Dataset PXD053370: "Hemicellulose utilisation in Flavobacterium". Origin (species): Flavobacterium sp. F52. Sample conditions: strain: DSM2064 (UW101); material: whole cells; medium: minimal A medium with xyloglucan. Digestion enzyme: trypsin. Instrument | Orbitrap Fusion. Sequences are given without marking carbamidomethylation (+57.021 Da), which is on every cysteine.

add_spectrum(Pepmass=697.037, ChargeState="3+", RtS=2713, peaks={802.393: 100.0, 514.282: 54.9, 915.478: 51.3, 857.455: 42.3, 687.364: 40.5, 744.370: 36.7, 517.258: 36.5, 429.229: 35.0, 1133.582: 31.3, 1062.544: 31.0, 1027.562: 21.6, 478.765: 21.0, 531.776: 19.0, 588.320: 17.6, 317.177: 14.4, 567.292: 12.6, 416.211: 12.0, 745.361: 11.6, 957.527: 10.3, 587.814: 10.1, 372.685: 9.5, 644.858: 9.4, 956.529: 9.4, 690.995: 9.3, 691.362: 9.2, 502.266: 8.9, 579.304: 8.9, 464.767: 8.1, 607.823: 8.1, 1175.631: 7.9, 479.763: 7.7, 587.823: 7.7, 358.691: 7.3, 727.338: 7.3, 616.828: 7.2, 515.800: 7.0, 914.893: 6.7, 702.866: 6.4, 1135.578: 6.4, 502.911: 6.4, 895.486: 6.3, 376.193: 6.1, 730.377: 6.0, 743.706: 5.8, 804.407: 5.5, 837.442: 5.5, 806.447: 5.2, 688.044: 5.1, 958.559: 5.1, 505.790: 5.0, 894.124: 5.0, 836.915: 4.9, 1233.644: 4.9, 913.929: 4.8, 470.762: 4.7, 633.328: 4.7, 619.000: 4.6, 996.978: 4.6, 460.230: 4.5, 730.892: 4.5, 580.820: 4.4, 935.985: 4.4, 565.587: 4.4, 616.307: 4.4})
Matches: {"KEIMNQIVAFLDGITGPDK": 0.99}
Mods: none
Chemical formula: C93H153N23O29S
Explained intensity: 73%
Cleavages seen: 12 of 18
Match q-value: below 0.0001
Observed mass: 2088.089 Da
Stretches of unproven order: K1-M4, G16-K19
Peak annotations:
ion	m/z
b6(2+)	372.685
y4	416.211
b7(2+)	429.229
b8(2+)	478.765
b4	502.266
b9(2+)	514.282
y5	517.258
y10(2+)	531.776
y11(2+)	567.292
b10-NH3(2+)	579.304
b10(2+)	587.814
y12-H2O(2+)	607.823
b5	616.307
y12(2+)	616.828
y7	687.364
p-NH3(3+)	691.362
b6-NH3	727.338
b13(2+)	730.377
b6	744.370
y8	802.393
b15(2+)	837.442
b7	857.455
y9	915.478
b8	956.529
b8 isotope	957.527
b9	1027.562
y10	1062.544
y11	1133.582